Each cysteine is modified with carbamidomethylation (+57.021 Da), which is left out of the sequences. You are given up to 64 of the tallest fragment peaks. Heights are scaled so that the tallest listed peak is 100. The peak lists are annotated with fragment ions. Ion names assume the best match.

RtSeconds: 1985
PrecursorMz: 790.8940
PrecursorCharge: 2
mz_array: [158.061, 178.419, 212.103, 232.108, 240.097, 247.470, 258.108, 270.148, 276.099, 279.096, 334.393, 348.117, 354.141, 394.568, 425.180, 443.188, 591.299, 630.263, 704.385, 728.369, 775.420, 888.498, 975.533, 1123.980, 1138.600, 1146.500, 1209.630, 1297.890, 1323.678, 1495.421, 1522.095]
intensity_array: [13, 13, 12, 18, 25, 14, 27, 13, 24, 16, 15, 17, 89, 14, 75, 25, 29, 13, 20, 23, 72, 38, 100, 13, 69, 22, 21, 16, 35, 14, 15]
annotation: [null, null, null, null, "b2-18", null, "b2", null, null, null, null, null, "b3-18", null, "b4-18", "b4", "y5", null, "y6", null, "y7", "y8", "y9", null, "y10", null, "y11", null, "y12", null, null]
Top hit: EQNAYSIALSEVEK
Certainty: 0.99
Mods: none
Chemical formula: C68H109N17O26
Precursor error: +0.3 ppm
Explained intensity: 69%
Bonds covered: 8 of 13
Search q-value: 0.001
Residues whose order the peaks leave open: E1-Q2, S10-K14

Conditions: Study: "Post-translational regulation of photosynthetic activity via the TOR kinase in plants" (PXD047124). The sample under study is from Nicotiana benthamiana. The sample: material: leaf; treatment: biotin labelling; extract: streptavidin enrichment of biotinylated proteins. The peptides result from digestion with trypsin. Spectra were recorded on Q Exactive using HCD fragmentation.